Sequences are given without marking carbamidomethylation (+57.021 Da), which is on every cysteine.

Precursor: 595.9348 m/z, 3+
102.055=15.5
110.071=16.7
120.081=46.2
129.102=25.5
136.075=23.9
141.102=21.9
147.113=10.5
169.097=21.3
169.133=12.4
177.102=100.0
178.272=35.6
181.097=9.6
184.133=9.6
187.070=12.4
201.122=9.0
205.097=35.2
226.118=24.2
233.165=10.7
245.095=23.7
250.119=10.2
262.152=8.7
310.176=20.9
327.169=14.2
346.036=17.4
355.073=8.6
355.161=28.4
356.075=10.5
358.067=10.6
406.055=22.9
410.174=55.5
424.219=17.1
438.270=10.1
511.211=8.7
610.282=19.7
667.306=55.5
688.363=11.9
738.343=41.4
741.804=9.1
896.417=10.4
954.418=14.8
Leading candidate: GFVPAGESSSEAGGENYK
Posterior probability: 90%
Elemental formula: C76H112N20O30
Monoisotopic mass: 1784.7853 Da
Error: -1.5 ppm
Explained intensity: 61%
Residues the ladder does not order: G1-F2, V3-S9, S10-E11, G14-E15
Fragment assignments: 147.113 -> y1; 310.176 -> y2; 424.219 -> y3; 610.282 -> y5; 667.306 -> y6; 738.343 -> y7; 954.418 -> y9; 205.097 -> b2; 129.102 -> y1-H2O; 177.102 -> a2; 141.102 -> PA-CO internal; 169.097 -> PA internal; 187.070 -> GE internal; 226.118 -> PAG internal; 355.161 -> PAGE internal; 102.055 -> immonium E; 120.081 -> immonium F; 136.075 -> immonium Y

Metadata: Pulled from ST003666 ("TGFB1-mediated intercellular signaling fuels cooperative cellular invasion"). Organism(s): Homo sapiens. The study asks how leader and follower cell subpopulations, isolated from a collectively invading cancer cell population by image-guided selection (SaGA), communicate during cooperative invasion. Conditioned media from the two subpopulations were compared by label-free proteomics to define differences in their secreted proteins. Sample conditions: material: conditioned medium; strain: follower subpopulation. The proteins underwent trypsin digestion. The measurements used Thermo Orbitrap Fusion Lumos Tribrid as the mass spectrometer and HCD for fragmentation.